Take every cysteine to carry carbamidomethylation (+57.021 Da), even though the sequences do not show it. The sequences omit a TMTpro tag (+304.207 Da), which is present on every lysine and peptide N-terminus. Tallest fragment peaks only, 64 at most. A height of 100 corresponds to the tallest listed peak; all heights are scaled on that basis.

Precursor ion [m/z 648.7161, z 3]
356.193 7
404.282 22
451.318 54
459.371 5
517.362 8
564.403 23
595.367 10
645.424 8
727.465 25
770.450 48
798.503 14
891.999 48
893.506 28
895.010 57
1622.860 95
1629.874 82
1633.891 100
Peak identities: [(451.32, "y1 +K"), (564.40, "y2 +L"), (727.47, "y3 +Y"), (798.50, "y4 +A"), (404.28, "b1 +V"), (517.36, "b2 +L"), (645.42, "b3 +Q")]
Proposed peptide: VLQRNCAAYLK
Confidence: 80%
Next best: VIQRNCAAYLK, probability 15%

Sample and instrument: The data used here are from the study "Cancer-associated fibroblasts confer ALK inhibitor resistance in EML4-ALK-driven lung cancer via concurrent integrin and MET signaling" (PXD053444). Source organism: Homo sapiens. Sample conditions: run type: fraction series; extract: whole proteome (no phospho-enrichment); tmt channels: vehicle (DMSO) or ALK inhibitor (AL1), monoculture or coculture with fibroblasts, 4 replicates each; fraction: 24. The proteins had been digested by trypsin. The mass spectrometer was Q Exactive.